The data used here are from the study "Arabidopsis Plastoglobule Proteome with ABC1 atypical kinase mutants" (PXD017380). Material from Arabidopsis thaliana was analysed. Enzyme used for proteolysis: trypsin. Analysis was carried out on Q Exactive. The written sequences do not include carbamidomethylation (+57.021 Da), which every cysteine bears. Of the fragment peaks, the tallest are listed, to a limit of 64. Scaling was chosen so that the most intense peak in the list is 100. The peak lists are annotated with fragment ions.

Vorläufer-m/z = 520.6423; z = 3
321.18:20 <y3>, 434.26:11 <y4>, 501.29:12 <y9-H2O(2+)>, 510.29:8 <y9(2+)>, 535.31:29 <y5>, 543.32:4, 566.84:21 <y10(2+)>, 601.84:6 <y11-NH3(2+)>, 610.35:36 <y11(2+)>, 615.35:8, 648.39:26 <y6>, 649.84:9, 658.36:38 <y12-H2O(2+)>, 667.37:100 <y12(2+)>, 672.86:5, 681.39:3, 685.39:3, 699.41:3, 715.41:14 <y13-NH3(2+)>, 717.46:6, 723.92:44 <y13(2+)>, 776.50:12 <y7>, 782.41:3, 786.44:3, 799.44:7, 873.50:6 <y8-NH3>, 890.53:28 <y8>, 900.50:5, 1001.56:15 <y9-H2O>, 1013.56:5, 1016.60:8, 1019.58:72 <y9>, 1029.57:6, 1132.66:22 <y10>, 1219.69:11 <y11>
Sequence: LLNSIENKITLSSK
Reliability: very high
Theoretical neutral mass: 1558.8930 Da
Backbone bonds with an ion: 11 of 13
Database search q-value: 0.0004
Observed mass: 1558.905 Da